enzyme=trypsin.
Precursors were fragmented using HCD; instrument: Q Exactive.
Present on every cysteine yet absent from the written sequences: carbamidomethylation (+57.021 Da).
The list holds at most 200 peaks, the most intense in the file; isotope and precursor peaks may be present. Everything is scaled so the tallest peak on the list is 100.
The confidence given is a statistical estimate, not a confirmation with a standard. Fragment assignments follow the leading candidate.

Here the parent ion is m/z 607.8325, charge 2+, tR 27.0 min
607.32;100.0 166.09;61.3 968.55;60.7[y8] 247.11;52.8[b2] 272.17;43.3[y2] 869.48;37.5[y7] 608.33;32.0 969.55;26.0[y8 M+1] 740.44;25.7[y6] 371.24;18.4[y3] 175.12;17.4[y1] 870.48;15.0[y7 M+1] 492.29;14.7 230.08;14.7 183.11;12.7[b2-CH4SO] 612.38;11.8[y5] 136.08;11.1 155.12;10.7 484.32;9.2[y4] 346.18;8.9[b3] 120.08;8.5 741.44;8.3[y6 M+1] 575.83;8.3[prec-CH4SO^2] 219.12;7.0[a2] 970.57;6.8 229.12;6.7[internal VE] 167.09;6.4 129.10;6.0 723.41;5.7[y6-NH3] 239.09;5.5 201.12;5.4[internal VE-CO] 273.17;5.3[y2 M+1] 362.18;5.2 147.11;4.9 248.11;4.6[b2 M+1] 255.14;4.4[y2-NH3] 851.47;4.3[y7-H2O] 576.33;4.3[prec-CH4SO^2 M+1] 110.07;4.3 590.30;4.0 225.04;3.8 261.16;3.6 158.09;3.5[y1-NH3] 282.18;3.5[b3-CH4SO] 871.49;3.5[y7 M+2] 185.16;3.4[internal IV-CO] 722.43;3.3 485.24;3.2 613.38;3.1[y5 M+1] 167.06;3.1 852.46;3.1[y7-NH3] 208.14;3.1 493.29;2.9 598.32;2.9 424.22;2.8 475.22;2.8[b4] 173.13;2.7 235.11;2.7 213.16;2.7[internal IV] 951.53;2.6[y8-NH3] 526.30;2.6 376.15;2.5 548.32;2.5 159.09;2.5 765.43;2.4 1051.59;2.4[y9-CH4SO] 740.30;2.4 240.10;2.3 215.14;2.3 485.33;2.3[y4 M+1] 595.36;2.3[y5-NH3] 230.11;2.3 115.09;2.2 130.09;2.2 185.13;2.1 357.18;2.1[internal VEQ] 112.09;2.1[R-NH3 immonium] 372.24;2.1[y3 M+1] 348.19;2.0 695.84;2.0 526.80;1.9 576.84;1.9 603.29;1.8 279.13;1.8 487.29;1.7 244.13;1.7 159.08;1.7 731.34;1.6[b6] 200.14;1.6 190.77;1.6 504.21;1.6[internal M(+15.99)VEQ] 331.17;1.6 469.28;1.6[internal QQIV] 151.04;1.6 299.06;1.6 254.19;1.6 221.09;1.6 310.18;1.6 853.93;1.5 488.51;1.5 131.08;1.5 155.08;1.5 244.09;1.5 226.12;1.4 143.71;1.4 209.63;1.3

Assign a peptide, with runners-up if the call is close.
VM(+15.99)VEQQIVPR
ID confidence: 99%

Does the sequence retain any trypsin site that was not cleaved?
Zero missed sites.